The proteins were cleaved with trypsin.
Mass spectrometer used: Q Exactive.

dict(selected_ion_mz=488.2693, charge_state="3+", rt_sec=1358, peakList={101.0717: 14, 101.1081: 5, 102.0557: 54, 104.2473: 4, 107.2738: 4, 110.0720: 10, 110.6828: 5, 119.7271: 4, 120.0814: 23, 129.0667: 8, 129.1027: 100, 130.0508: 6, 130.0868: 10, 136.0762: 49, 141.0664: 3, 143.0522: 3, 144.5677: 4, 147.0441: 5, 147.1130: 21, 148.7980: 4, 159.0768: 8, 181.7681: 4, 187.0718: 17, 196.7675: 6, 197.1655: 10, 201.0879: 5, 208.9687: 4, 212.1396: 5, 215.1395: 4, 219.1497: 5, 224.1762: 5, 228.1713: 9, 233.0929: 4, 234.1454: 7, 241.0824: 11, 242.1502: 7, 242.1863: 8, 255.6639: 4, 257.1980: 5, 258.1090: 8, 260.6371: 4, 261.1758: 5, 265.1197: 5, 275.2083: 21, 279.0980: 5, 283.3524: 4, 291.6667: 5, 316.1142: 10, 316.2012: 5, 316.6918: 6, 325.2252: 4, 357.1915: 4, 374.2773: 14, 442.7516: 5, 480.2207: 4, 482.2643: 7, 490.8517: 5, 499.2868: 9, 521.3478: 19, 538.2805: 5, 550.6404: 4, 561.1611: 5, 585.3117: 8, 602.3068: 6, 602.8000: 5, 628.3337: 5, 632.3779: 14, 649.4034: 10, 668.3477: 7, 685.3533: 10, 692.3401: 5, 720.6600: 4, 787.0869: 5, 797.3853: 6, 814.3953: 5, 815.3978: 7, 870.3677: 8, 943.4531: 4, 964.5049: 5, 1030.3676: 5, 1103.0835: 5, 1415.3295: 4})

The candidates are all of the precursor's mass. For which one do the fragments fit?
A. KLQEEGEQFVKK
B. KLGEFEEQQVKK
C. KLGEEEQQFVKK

Final answer: A, KLQEEGEQFVKK.

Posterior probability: 99%
Fragment annotation:
- 147.1130: y1
- 275.2083: y2
- 374.2773: y3
- 521.3478: y4
- 261.1758: y4(2+)
- 649.4034: y5
- 964.5049: y8
- 242.1863: b2
- 499.2868: b4
- 628.3337: b5
- 685.3533: b6
- 814.3953: b7
- 129.1027: y1-18
- 130.0868: y1-17
- 257.1980: y2-18
- 632.3779: y5-17
- 316.6918: y5-17(2+)
- 538.2805: y9-18(2+)
- 602.3068: y10-18(2+)
- 602.8000: y10-17(2+)
- 224.1762: b2-18
- 101.1081: a1
- 482.2643: precursor-18(3+)
- 316.1142: EEG internal
- 101.0717: Q immonium
- 102.0557: E immonium
- 120.0814: F immonium